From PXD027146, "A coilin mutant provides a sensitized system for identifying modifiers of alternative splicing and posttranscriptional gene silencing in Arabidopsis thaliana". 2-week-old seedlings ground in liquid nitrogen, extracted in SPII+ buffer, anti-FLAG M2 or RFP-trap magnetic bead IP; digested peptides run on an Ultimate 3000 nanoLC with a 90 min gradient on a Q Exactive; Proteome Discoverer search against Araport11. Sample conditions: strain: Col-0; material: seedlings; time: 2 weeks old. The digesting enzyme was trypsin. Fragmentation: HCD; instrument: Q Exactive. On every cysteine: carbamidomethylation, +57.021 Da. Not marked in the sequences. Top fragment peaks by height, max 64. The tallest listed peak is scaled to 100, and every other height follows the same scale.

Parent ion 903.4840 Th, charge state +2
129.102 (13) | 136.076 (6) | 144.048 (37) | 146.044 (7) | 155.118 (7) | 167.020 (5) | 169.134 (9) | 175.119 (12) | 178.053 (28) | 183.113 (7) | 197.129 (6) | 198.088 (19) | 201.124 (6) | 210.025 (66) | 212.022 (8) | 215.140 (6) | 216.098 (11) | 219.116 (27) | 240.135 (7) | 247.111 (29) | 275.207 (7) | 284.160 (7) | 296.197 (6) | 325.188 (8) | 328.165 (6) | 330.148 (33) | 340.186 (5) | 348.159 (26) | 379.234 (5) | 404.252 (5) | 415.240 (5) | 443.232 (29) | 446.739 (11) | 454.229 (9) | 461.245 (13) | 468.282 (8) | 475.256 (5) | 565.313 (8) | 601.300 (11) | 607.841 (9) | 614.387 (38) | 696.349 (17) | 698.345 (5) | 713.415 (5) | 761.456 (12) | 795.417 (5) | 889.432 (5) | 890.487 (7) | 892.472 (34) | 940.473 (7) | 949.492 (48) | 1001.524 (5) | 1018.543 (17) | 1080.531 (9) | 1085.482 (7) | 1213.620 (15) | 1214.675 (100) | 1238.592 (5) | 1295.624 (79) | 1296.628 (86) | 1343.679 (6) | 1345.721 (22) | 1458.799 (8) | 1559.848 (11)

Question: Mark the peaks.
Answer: [(275.207, "y2 +KK"), (404.252, "y3 +E"), (614.387, "y5 +PI"), (761.456, "y6 +F"), (890.487, "y7 +E"), (1018.543, "y8 +Q"), (1214.675, "y10 +PV"), (607.841, "y10^2"), (1345.721, "y11 +M"), (1458.799, "y12 +L"), (1559.848, "y13 +T"), (247.111, "b2 +M[+15.9949]V"), (348.159, "b3 +T"), (461.245, "b4 +L"), (129.102, "y1-H2O"), (1001.524, "y8-NH3"), (183.113, "b2-CH4SO"), (284.160, "b3-CH4SO"), (330.148, "b3-H2O"), (443.232, "b4-H2O"), (219.116, "a2"), (325.188, "internal PVQ"), (340.186, "internal PIE"), (454.229, "internal PVQE"), (468.282, "internal PIEK"), (601.300, "internal PVQEF")]

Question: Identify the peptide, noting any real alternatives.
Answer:
1. M[+15.9949]VTLMPVQEFPIEKK, probability 99%

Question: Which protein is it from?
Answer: Coilin (COIL, Q8RWK8), residues 458 to 472.

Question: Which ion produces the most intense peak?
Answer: It is y10 at m/z 1214.675: the last 10 residues (PVQEFPIEKK), charge 1+.